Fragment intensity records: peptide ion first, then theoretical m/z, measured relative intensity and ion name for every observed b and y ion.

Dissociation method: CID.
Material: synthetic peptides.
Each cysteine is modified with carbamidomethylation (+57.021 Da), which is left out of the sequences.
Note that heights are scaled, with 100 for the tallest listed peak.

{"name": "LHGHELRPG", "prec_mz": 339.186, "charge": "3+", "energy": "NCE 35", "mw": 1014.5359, "mz_values": [173.0921,223.1190,251.1503,286.1635,287.6403,308.1717,329.1932,354.6930,383.2037,422.2328,442.2773,445.2306,451.7332,470.7592,571.3198,574.2732,708.3787], "intensity_values": [7,11,15,7,9,16,10,3,46,3,18,13,100,4,11,1,2], "ann": ["y2","b4(2+)","b2","y5(2+)","b5(2+)","b3","y3","y6(2+)","y7(2+)","b7(2+)","y4","b4","y8(2+)","b8(2+)","y5","b5","y6"]}

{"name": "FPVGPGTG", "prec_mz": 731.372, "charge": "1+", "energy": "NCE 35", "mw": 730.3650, "mz_values": [234.1084,245.1284,331.1612,344.1969,388.1827,401.2183,487.2511,498.2711,555.2925,584.3038,656.3402], "intensity_values": [2,2,54,6,100,22,20,9,20,54,29], "ann": ["y3","b2","y4","b3","y5","b4","y6","b5","b6","y7","b7"]}

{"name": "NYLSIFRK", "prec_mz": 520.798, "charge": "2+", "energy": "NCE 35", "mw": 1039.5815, "mz_values": [278.1135,303.2139,382.2449,391.1976,447.7452,450.2823,463.7766,478.2296,563.3664,650.3984,763.4825,894.4832], "intensity_values": [38,5,21,48,10,21,24,7,21,100,90,7], "ann": ["b2","y2","y6(2+)","b3","b7(2+)","y3","y7(2+)","b4","y4","y5","y6","b7"]}

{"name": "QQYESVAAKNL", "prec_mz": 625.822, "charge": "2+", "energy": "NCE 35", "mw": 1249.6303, "mz_values": [246.1448,374.2398,445.2769,497.7638,516.3140,560.2751,561.7931,615.3824,702.4145,831.4570,877.4050,994.5204,1005.5000], "intensity_values": [33,67,50,50,100,100,33,17,50,17,50,50,33], "ann": ["y2","y3","y4","y9(2+)","y5","b10(2+)","y10(2+)","y6","y7","y8","b8","y9","b9"]}

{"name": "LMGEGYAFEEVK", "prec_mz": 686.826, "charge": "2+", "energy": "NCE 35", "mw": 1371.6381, "mz_values": [245.1318,246.1812,302.1533,375.2238,431.1959,488.2173,504.2664,564.7640,630.2842,651.3348,722.3719,869.3862,885.4352,942.4567,998.4288,1071.4993,1127.4714,1128.5208,1226.5398,1259.5613], "intensity_values": [10,3,3,4,10,2,9,10,17,24,37,5,14,52,4,7,7,100,8,3], "ann": ["b2","y2","b3","y3","b4","b5","y4","y10(2+)","y11(2+)","y5","y6","b8","y7","y8","b9","y9","b10","y10","b11","y11"]}

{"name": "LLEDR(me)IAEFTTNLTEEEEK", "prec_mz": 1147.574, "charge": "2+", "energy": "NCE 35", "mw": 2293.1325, "mz_values": [405.1980,471.2449,534.2406,551.3006,641.3617,652.3483,663.2832,709.3698,754.4457,764.3309,765.9117,816.4356,825.4828,827.3964,877.4149,880.9569,912.4547,945.4782,954.5255,991.4578,1074.5208,1091.0315,1092.5055,1101.5939,1193.5532,1202.6416,1303.6892,1340.6216,1417.7322,1469.6642,1530.8163,1540.7013,1631.8639,1653.7854,1760.9065,1889.9491], "intensity_values": [6,3,15,2,11,1,12,7,13,27,18,5,16,5,20,4,100,2,52,14,16,4,19,25,11,15,13,24,13,10,22,11,13,6,9,9], "ann": ["y3","b4","y4","b9(2+)","b5","b11(2+)","y5","b12(2+)","b6","y6","b13(2+)","b14(2+)","b7","y14(2+)","y7","b15(2+)","y15(2+)","b16(2+)","b8","y8","b18(2+)","y18(2+)","y9","b9","y10","b10","b11","y11","b12","y12","b13","y13","b14","y14","b15","b16"]}

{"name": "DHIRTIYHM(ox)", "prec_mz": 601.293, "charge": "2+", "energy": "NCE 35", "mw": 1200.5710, "mz_values": [253.0931,303.1122,366.1772,418.7078,466.1755,475.2498,518.7698,522.2783,543.7793,579.2595,736.4100,836.4083,899.4734,949.4924,1036.5323], "intensity_values": [5,10,5,5,10,2,100,7,76,46,15,10,34,7,20], "ann": ["b2","y2","b3","y6(2+)","y3","y7(2+)","b8(2+)","b4","y8(2+)","y4","b6","y6","b7","y7","b8"]}

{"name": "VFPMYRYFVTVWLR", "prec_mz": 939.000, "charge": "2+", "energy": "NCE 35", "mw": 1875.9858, "mz_values": [288.2030,344.1969,460.7713,474.2823,475.2374,479.2362,542.3029,552.7704,573.3508,602.3046,620.3535,638.3007,652.8284,674.3984,701.8851,702.3627,767.4054,773.4669,794.4018,795.4023,815.9318,851.9443,889.4660,920.5353,957.4651,1083.5986,1104.5336,1203.6019,1304.6497,1402.7631,1403.7180,1589.7974,1630.8563,1702.8815], "intensity_values": [2,2,1,9,4,2,2,10,7,2,2,4,7,15,5,4,3,19,26,18,18,6,6,100,6,34,5,14,6,2,17,8,2,13], "ann": ["y2","b3","y7(2+)","y3","b4","b7(2+)","y8(2+)","b8(2+)","y4","b9(2+)","y9(2+)","b5","b10(2+)","y5","y10(2+)","b11(2+)","y11(2+)","y6","b6","b12(2+)","y12(2+)","b13(2+)","y13(2+)","y7","b7","y8","b8","b9","b10","y10","b11","b12","y12","b13"]}

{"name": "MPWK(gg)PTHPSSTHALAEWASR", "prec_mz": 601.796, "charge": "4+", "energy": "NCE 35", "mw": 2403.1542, "mz_values": [229.1005,260.1373,262.1510,333.1881,347.5139,392.8588,410.2072,415.1798,416.7192,428.2127,439.2178,452.2378,455.5520,471.5688,496.7422,501.2383,517.2551,519.2674,520.7672,524.9174,545.2686,550.9376,562.6121,571.2911,583.2885,586.2911,588.7845,614.8071,629.3053,632.3006,648.3100,657.3177,658.3231,664.0012,682.8244,691.3317,706.8495,715.0108,719.3471,726.0276,744.0215,751.3539,754.3705,758.3785,775.3790,786.8724,825.9028,832.4312,843.4145,874.4291,878.9330,903.4683,943.4543,992.4771,995.4981], "intensity_values": [2,1,4,8,1,2,1,4,3,1,1,3,3,19,13,34,4,30,3,53,44,2,45,5,27,21,9,4,17,1,21,6,5,23,4,7,37,7,38,20,5,10,2,100,2,19,2,15,3,16,3,11,4,4,3], "ann": ["b2","y4(2+)","y2","y3","y9(3+)","b9(3+)","y11(3+)","b3","y7(2+)","b6(2+)","y12(3+)","y8(2+)","b11(3+)","y13(3+)","b7(2+)","b12(3+)","y14(3+)","y4","y9(2+)","b13(3+)","b8(2+)","y15(3+)","b14(3+)","y10(2+)","y16(3+)","b15(3+)","b9(2+)","y11(2+)","b16(3+)","b10(2+)","y5","b4","y12(2+)","y17(3+)","b11(2+)","b17(3+)","y13(2+)","b18(3+)","y6","y18(3+)","b19(3+)","b12(2+)","b5","y19(3+)","y14(2+)","b13(2+)","y15(2+)","y7","b14(2+)","y16(2+)","b15(2+)","y8","b16(2+)","b7","y17(2+)"]}

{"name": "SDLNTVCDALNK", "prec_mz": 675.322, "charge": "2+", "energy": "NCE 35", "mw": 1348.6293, "mz_values": [261.1557,316.1503,374.2398,410.2051,430.1932,445.2769,517.7504,531.2409,560.3038,574.2924,630.3093,631.8059,720.3345,790.3400,819.4029,905.3669,920.4506,976.4041,1034.4935,1089.4882,1147.5776,1203.5310], "intensity_values": [12,6,10,2,9,9,3,14,16,27,24,10,100,3,47,5,36,5,26,10,2,7], "ann": ["y2","b3","y3","y7(2+)","b4","y4","y9(2+)","b5","y5","y10(2+)","b6","y11(2+)","y6","b7","y7","b8","y8","b9","y9","b10","y10","b11"]}

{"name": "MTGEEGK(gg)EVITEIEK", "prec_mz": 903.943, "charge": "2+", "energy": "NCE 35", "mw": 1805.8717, "mz_values": [276.1554,389.2395,419.1595,518.2820,538.2399,548.2021,594.7819,601.8350,605.2236,619.3297,630.3457,645.3057,694.8670,732.4138,759.3883,766.3691,787.8990,830.8904,831.4822,838.4229,847.3615,960.5248,976.4041,1075.4724,1188.5565,1202.6627,1259.6842,1289.6042,1388.7268,1418.6467,1517.7693,1531.7308,1574.7908,1660.7734], "intensity_values": [5,16,5,13,2,8,1,4,2,66,4,1,7,58,4,4,66,3,40,30,100,56,14,23,37,15,56,9,25,12,2,13,6,8], "ann": ["y2","y3","b4","y4","b9(2+)","b5","b10(2+)","y9(2+)","b6","y5","y10(2+)","b11(2+)","y11(2+)","y6","y12(2+)","b13(2+)","y13(2+)","b14(2+)","y7","y14(2+)","b7","y8","b8","b9","b10","y9","y10","b11","y11","b12","y12","b13","y13","b14"]}

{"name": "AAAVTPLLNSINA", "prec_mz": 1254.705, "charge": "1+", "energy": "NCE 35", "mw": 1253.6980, "mz_values": [414.2347,624.3715,631.3409,737.4556,744.4250,841.4778,851.4985,938.5306,942.5255,1041.5939,1051.6146,1112.6310,1165.6576], "intensity_values": [2,6,10,34,3,100,29,29,46,13,64,10,56], "ann": ["b5","b7","y6","b8","y7","y8","b9","b10","y9","y10","b11","y11","b12"]}

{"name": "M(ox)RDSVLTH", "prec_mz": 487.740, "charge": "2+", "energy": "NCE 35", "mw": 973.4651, "mz_values": [156.0768,257.1244,370.2085,410.2051,419.1707,469.2769,556.3090,605.2712,671.3359,718.3552,819.4029], "intensity_values": [57,33,10,4,12,14,10,18,4,65,100], "ann": ["y1","y2","y3","b7(2+)","b3","y4","y5","b5","y6","b6","b7"]}